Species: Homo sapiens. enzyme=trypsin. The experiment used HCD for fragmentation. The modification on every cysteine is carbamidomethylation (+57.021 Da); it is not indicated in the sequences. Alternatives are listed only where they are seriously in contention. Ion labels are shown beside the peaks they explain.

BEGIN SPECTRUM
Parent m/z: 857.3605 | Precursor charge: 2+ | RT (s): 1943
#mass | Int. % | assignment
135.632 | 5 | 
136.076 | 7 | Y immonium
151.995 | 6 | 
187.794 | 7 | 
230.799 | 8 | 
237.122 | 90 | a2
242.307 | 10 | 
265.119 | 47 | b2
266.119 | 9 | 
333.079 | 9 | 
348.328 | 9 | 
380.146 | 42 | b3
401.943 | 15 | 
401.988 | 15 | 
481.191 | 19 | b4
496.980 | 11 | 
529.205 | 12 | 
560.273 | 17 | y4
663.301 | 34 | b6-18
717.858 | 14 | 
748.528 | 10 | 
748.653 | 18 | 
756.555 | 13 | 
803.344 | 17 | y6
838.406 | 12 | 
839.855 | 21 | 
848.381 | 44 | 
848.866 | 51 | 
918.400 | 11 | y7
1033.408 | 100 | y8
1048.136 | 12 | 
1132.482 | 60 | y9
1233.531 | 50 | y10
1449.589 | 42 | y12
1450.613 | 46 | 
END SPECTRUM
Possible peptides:
- TYDTTVDDNESYYK	confident, 99%
Mods: none; Molecular formula: C74H104N16O31; Calculated monoisotopic mass: 1712.7053 Da; Bonds covered: 8 of 13; Protein: Coiled-coil domain-containing protein 136 (CCDC136, Q96JN2); Species: Homo sapiens; Precursor neutral mass: 1712.706 Da; Residues whose order the peaks leave open: T1-Y2, N9-E10, S11-K14